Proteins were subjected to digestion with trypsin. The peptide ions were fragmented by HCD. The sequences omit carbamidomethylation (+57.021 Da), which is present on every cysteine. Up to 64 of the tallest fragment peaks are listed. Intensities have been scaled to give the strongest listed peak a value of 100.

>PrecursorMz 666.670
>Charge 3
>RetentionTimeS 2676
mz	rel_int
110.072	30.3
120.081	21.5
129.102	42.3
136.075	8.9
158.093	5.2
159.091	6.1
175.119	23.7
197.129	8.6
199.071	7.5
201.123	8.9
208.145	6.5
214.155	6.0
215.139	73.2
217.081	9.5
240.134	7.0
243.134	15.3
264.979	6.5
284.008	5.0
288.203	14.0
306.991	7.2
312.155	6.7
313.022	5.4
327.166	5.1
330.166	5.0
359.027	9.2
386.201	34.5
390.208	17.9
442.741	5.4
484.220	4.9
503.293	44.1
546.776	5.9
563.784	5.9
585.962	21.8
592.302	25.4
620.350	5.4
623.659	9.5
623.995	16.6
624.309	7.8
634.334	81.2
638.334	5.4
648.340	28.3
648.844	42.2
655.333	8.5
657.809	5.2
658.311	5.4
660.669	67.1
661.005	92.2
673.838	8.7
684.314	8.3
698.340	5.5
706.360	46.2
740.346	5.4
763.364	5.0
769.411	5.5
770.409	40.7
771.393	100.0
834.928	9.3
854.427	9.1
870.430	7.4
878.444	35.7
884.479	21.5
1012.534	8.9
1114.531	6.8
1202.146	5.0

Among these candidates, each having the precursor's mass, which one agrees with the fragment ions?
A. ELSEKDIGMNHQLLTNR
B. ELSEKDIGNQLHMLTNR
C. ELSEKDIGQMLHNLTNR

Candidate B, ELSEKDIGNQLHMLTNR.

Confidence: probable
Peak identities: y6 at 771.393; prec-NH3^3 at 661.005; y5 at 634.334; a2 at 215.139; prec-H2O^3 at 660.669; y12^2 at 706.360; y4 at 503.293; y11^2 at 648.844; y13^2 at 770.409; y15^2 at 878.444; y6^2 at 386.201; immonium H at 110.072; y10^2 at 592.302; y1 at 175.119; y15^3 at 585.962; y7 at 884.479; y3 at 390.208; y16^3 13C at 623.995; b2 at 243.134; internal-SE at 217.081; y16^3 at 623.659; y14^2 at 834.928; b8-H2O at 854.427; y8 at 1012.534; internal-LS at 201.123; b12-H2O^2 at 673.838; b6-H2O at 684.314; internal-SE-H2O at 199.071; b10 at 1114.531; b3-H2O at 312.155; y7^2 at 442.741; y1-NH3 at 158.093; b3 at 330.166